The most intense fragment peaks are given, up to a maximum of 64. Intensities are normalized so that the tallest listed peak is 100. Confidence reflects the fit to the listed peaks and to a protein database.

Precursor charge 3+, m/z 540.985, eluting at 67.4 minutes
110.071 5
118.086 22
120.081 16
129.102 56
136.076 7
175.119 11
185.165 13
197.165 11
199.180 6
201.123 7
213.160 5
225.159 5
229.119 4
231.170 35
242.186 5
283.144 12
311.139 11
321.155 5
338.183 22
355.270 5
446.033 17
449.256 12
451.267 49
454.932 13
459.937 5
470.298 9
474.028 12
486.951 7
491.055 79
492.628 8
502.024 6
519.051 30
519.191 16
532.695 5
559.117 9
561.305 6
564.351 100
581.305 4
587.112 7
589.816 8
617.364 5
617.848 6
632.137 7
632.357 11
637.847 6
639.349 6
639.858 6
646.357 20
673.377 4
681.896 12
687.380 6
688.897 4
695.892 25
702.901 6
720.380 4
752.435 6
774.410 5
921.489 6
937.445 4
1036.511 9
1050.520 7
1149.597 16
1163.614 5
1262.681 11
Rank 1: KLLDFCKSKDIVLV [almost certain, 99%]
Monoisotopic mass: 1619.9321 Da
Explained intensity: 22%
Cleavages seen: 9 of 13
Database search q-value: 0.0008
Measured neutral mass: 1619.933 Da
Fragment assignments: [(231.170, "y2"), (695.892, "b12²⁺"), (118.086, "y1"), (646.357, "b11²⁺"), (120.081, "imm(F)"), (470.298, "b4"), (589.816, "b10²⁺"), (637.847, "b11-NH3²⁺"), (752.435, "b13²⁺"), (687.380, "b12-NH3²⁺"), (213.160, "y2-H2O"), (242.186, "b2"), (355.270, "b3"), (617.364, "b5"), (225.159, "b2-NH3"), (581.305, "b10-NH3²⁺"), (720.380, "b6")]

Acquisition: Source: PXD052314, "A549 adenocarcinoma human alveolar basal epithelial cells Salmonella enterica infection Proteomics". Species listed for the study: Escherichia coli and Homo sapiens. The experiment did not involve protease digestion of the sample. Instrument: Orbitrap Exploris 480 (fragmentation by HCD).